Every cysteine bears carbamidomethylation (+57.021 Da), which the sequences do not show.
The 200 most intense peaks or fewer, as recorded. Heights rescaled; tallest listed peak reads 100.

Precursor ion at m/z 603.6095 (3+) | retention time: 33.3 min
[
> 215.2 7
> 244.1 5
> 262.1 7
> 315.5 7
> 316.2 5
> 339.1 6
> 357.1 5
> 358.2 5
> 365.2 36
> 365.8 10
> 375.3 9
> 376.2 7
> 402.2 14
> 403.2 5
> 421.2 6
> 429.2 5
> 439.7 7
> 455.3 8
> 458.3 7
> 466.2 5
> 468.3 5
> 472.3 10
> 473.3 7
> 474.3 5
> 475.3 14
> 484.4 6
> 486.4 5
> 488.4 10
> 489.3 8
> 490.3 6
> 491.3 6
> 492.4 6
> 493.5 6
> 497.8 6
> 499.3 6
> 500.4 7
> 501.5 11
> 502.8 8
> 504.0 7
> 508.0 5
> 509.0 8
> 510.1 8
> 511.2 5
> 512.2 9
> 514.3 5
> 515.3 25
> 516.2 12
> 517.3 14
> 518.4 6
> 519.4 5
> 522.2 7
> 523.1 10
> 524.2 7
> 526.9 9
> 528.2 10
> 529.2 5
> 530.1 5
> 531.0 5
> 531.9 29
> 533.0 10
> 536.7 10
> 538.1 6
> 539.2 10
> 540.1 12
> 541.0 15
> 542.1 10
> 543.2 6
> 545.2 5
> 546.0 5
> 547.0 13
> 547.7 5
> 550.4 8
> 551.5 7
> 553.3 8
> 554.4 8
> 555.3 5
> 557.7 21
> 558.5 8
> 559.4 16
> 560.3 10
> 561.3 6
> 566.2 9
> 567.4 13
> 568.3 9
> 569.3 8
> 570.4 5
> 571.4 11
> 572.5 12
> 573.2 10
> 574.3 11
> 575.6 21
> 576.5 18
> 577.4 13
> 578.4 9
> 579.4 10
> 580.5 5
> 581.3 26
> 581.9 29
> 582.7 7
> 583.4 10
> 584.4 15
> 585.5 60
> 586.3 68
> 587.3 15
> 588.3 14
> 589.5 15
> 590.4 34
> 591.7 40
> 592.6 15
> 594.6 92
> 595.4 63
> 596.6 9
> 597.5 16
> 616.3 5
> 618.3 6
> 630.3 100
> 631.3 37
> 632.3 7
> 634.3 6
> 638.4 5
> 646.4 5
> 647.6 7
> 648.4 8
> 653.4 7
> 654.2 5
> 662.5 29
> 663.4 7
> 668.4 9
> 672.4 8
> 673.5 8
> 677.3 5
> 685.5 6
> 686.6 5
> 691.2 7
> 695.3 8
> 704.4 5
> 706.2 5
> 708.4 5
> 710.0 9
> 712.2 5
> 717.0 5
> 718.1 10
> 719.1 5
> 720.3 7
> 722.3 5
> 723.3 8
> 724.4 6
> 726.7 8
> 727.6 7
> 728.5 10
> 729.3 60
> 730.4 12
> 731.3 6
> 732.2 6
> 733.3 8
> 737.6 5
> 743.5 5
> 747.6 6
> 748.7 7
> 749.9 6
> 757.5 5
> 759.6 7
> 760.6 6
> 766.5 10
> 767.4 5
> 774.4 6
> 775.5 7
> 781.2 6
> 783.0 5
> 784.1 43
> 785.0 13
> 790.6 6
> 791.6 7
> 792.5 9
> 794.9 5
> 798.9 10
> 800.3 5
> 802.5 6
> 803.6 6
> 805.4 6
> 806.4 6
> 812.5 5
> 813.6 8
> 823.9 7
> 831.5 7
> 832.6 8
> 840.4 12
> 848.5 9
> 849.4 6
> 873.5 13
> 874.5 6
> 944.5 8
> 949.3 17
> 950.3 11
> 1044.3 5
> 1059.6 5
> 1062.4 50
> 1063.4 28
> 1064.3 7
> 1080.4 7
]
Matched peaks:
ion	m/z
y3	402.2
y4	515.3
y5	630.3
y6	729.3
y6++	365.2
y12++	662.5
y14++	784.1
y15++	840.4
b3	357.1
b10	1080.4
b10++	541.0
b11++	590.4
y3 M+1	403.2
y5 M+1	631.3
y6 M+1	730.4
Plausible peptides:
#1 ELNEGDHDGLVDIM(ox)VH - high
Molecular formula: C75H117N21O29S | Error: +1.1 ppm | Share of listed intensity explained: 19% | Cleavages seen: 8 of 15 | Observed mass: 1807.807 Da | Termini: one end was not made by the enzyme | Residues the ladder does not order: G5-L10, M14-H16

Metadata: Conditions of this sample: run type: standard; material: synthetic tryptic peptide pool. The measurements used Orbitrap Fusion ETD as the mass spectrometer and CID for fragmentation. The fragment scans are low resolution (about ±0.5 m/z). Sample: chemically synthesised peptides.